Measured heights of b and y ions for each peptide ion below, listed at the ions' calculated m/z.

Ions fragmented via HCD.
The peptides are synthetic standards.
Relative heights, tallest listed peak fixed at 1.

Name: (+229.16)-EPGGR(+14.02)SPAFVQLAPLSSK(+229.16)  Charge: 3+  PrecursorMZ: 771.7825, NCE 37
760.4766 1.00 y5
685.3749 0.68 b11++
550.3398 0.48 y3
359.2128 0.43 b1
741.9169 0.35 b12++
777.4355 0.31 b13++
831.5137 0.24 y6
463.3078 0.19 y2
663.4238 0.17 y4
376.2757 0.15 y1
380.7419 0.14 y5++
621.3456 0.14 b10++
571.8114 0.12 b9++
944.5978 0.09 y7
978.0674 0.09 y17++
370.7163 0.04 b5++
498.2772 0.04 b8++
1072.6564 0.04 y8
332.2156 0.03 y4++
414.2323 0.03 b6++
1241.6840 0.03 b10
1369.7426 0.03 b11
1553.8638 0.03 b13
416.2605 0.02 y6++
513.2870 0.02 b3
570.3085 0.02 b4
882.5039 0.02 b15++
969.5359 0.02 b17++
1142.6156 0.02 b9
456.2656 0.01 b2

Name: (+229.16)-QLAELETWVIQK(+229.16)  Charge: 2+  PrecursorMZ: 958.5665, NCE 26
504.3343 1.00 y2
358.2288 0.94 b1
617.4184 0.88 y3
376.2757 0.82 y1
671.3926 0.79 b4
471.3128 0.76 b2
913.5192 0.72 b6
542.3500 0.63 b3
716.4868 0.57 y4
1003.6138 0.57 y6
784.4766 0.55 b5
1014.5669 0.46 b7
1132.6564 0.43 y7
1299.7146 0.43 b9
902.5661 0.42 y5
1245.7405 0.35 y8
1445.8202 0.33 y10
1412.7987 0.32 b10
1374.7831 0.25 y9
1558.9042 0.25 y11
1200.6462 0.19 b8
1540.8573 0.15 b11

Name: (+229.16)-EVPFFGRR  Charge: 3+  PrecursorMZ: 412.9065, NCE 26
458.2812 1.00 b2
702.4024 0.27 b4
439.7534 0.20 y7++
531.8004 0.19 b7++
535.3099 0.19 y4
175.1190 0.18 y1
359.2128 0.18 b1
390.2192 0.18 y6++
388.2415 0.14 y3
268.1586 0.09 y4++
682.3784 0.06 y5
779.4311 0.05 y6
555.3340 0.03 b3
331.2201 0.02 y2
849.4708 0.02 b5
194.6244 0.01 y3++
906.4922 0.01 b6